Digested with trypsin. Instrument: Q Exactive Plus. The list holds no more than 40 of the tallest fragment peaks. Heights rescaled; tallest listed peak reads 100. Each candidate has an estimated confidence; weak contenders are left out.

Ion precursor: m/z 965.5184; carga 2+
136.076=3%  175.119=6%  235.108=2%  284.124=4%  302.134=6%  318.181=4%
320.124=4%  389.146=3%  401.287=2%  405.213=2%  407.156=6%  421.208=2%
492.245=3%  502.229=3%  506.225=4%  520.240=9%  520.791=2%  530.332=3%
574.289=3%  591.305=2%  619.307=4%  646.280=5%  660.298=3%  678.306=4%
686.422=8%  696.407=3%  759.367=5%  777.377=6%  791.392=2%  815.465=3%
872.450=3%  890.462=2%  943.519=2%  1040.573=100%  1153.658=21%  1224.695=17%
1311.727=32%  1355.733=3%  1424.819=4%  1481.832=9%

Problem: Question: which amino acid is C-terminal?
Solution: Arginine (R).

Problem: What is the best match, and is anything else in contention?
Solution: VSDFGLSALPQEGVELLR (confidence 0.99)

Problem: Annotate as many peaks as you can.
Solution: 175.119 (y1) | 401.287 (y3) | 530.332 (y4) | 686.422 (y6) | 815.465 (y7) | 943.519 (y8) | 1040.573 (y9) | 520.791 (y9++) | 1153.658 (y10) | 1224.695 (y11) | 1311.727 (y12) | 1424.819 (y13) | 1481.832 (y14) | 302.134 (b3) | 506.225 (b5) | 619.307 (b6) | 777.377 (b8) | 890.462 (b9) | 284.124 (b3-H2O) | 759.367 (b8-H2O) | 872.450 (b9-H2O) | 318.181 (internal-FGL) | 320.124 (internal-DFG) | 405.213 (internal-FGLS) | 407.156 (internal-SDFG)

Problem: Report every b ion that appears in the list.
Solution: b3, b5, b6, b8 and b9.

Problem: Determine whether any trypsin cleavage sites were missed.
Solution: There are none.